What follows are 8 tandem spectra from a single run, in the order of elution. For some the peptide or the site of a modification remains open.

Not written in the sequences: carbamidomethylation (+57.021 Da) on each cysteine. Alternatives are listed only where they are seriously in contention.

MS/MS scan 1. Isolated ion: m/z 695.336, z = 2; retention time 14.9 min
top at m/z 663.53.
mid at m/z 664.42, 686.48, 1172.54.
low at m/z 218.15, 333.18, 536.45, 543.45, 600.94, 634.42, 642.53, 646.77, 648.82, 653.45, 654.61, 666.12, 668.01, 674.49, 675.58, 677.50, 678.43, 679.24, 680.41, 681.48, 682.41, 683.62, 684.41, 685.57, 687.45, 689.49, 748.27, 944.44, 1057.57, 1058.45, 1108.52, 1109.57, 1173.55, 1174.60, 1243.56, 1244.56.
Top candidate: [Acetyl]-M[Oxidation]EGSREPVLDAK, 0.99
Modified residues: acetylation on the N-terminus and oxidation on M1
Monoisotopic mass: 1388.6606 Da
Neutral mass: 1388.657 Da
Peak assignments: 218.15 -> y2 | 333.18 -> y3 | 536.45 -> y10^2+ | 600.94 -> y11^2+ | 642.53 -> y6 | 686.48 -> prec-H2O^2+ | 748.27 -> b6 | 944.44 -> b8 | 1057.57 -> b9 | 1058.45 -> b9 isotope | 1172.54 -> b10 | 1173.55 -> b10 isotope | 1243.56 -> b11 | 1244.56 -> b11 isotope

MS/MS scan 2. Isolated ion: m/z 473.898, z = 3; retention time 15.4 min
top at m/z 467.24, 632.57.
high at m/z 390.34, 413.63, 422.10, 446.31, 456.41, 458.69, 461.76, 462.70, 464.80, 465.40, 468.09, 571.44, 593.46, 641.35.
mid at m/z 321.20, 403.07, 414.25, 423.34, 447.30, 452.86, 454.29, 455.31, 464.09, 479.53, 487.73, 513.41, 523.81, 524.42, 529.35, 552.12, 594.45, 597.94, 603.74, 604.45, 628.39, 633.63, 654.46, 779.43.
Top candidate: NRELQWM[Oxidation]EAAR, 0.99
Modified residues: oxidation on M7
Monoisotopic mass: 1418.6725 Da
Neutral mass: 1418.672 Da
Peak assignments: 321.20 -> b5^2+ | 390.34 -> y6^2+ | 414.25 -> b6^2+ | 446.31 -> y4 | 447.30 -> y4 isotope | 454.29 -> y7^2+ | 487.73 -> b7^2+ | 513.41 -> b4 | 593.46 -> y5 | 594.45 -> y5 isotope | 641.35 -> b5 | 779.43 -> y6

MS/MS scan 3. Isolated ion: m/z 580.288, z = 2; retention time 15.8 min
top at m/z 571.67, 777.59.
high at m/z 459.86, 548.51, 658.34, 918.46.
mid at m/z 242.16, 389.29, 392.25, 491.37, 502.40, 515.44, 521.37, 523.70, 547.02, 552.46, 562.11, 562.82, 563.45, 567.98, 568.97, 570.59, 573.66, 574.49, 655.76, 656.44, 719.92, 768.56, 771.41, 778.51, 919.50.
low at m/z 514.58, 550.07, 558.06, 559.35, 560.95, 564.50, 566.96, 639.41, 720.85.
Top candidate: IQFLHEGRC, 0.99
Modified residues: only the fixed ones
Monoisotopic mass: 1158.5604 Da
Neutral mass: 1158.561 Da
Peak assignments: 242.16 -> b2 | 389.29 -> b3 | 392.25 -> y3 | 459.86 -> y7^2+ | 491.37 -> b8^2+ | 502.40 -> b4 | 521.37 -> y4 | 571.67 -> prec-H2O^2+ | 639.41 -> b5 | 658.34 -> y5 | 768.56 -> b6 | 771.41 -> y6 | 918.46 -> y7 | 919.50 -> y7 isotope

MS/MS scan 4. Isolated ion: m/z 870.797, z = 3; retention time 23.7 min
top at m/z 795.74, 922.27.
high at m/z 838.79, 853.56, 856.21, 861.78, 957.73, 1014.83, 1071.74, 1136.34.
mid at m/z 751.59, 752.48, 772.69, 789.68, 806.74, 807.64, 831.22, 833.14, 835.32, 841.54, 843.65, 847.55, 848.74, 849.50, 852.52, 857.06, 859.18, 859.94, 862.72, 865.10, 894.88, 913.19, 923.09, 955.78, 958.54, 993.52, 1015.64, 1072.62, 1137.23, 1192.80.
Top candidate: LLLENNANPNLATTAGHTPLHTAAR, 0.90
Modified residues: none
Monoisotopic mass: 2609.3674 Da
Neutral mass: 2609.369 Da
Peak assignments: 795.74 -> y23^3+ or b16-H2O^2+ | 922.27 -> y18^2+ | 957.73 -> y19^2+ | 1014.83 -> y20^2+ | 1071.74 -> y21^2+ | 1136.34 -> y22^2+ | 1192.80 -> y23^2+

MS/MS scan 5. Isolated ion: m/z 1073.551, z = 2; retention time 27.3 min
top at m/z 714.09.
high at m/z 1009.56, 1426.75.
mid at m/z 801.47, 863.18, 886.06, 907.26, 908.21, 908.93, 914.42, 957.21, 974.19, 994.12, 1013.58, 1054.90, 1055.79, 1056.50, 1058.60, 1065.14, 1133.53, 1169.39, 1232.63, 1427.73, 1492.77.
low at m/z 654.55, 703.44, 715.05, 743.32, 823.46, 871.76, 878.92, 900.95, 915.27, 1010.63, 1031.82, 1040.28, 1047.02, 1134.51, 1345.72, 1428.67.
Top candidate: AQGHFLFIVGEEDKNINSK, 0.90
Modified residues: none
Monoisotopic mass: 2145.0855 Da
Neutral mass: 2145.087 Da
Peak assignments: 703.44 -> y6 | 801.47 -> b7 or y7-NH3 | 914.42 -> b8 | 915.27 -> b8 isotope | 957.21 -> b17^2+ | 974.19 -> y17^2+ | 1013.58 -> b9 | 1133.53 -> y10 | 1134.51 -> y10 isotope | 1232.63 -> y11 | 1345.72 -> y12 | 1426.75 -> b13-NH3 | 1427.73 -> b13-NH3 isotope | 1492.77 -> y13

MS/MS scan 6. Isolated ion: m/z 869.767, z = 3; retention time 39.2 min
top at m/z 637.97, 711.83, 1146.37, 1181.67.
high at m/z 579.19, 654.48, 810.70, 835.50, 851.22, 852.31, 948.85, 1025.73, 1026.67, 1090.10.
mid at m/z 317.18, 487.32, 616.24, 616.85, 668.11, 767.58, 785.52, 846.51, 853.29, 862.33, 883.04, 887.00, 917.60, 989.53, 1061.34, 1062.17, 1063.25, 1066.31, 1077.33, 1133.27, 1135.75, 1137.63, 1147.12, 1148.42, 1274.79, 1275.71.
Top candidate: AVSSAM[Oxidation]AQLLGEVAQGNENYAGIAAR, 0.60
Neutral mass: 2606.279 Da
Peak assignments: 317.18 -> y3 | 487.32 -> y5 | 616.24 -> b7-H2O | 668.11 -> y13^2+ | 810.70 -> y16^2+ | 835.50 -> y8 | 887.00 -> b18^2+ | 1025.73 -> b20^2+ | 1061.34 -> b21^2+ | 1135.75 -> y11 | 1146.37 -> b23^2+ | 1181.67 -> b24^2+

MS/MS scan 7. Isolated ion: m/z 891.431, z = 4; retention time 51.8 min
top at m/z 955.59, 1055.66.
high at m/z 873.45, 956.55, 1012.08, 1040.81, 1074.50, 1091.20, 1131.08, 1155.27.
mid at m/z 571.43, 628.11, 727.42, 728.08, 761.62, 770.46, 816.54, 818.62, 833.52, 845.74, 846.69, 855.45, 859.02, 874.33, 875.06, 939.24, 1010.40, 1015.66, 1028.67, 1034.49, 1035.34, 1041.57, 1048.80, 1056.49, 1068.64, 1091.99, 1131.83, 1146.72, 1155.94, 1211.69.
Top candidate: ATGLTPFQIVLLQASLEDEM[Oxidation]GNM[Oxidation]FHSQAYYR, 0.90
Modified residues: oxidation on M20 and oxidation on M23
Monoisotopic mass: 3561.6908 Da
Neutral mass: 3561.695 Da
Peak assignments: 816.54 -> b8 | 818.62 -> b16-H2O^2+ | 833.52 -> y13^2+ | 955.59 -> y15^2+ | 1012.08 -> y16^2+ | 1028.67 -> b10 | 1040.81 -> y26^3+ | 1055.66 -> y17^2+ | 1074.50 -> y27^3+ | 1091.20 -> y18^2+ | 1131.08 -> y29^3+ | 1155.27 -> y19^2+ | 1211.69 -> y20^2+

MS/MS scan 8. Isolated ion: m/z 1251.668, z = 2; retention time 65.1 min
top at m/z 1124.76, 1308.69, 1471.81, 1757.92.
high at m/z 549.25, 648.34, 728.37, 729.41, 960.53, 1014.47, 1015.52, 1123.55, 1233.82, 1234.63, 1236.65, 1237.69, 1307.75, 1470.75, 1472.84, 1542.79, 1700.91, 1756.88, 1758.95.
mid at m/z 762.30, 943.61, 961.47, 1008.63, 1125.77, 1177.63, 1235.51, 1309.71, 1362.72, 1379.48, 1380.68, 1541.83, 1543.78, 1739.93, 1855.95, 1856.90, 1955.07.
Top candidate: ATM[Oxidation]ILTVGGTAYAIYQLAVASFPK, 0.90
Modified residues: oxidation on M3
Monoisotopic mass: 2501.3240 Da
Neutral mass: 2501.321 Da
Peak assignments: 549.25 -> y5 | 648.34 -> y6 | 728.37 -> b7-H2O | 762.30 -> y14-H2O^2+ | 943.61 -> y9-NH3 or b10-H2O | 960.53 -> y9 | 961.47 -> b10 | 1014.47 -> b11-H2O | 1015.52 -> b11-H2O isotope | 1123.55 -> y10 | 1177.63 -> b12-H2O | 1236.65 -> y11 | 1307.75 -> y12 | 1379.48 -> b14 | 1380.68 -> b14 isotope | 1470.75 -> y13 | 1541.83 -> y14 | 1542.79 -> b15 | 1543.78 -> b15 isotope | 1739.93 -> y17-NH3 | 1756.88 -> y17 | 1855.95 -> y18 | 1856.90 -> y18 isotope

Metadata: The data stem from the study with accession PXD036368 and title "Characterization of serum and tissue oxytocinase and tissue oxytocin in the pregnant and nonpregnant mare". Origin (species): Equus caballus. For digestion, trypsin was used. Instrument for these spectra: Orbitrap Fusion. Fragment m/z values are accurate only to about 0.5.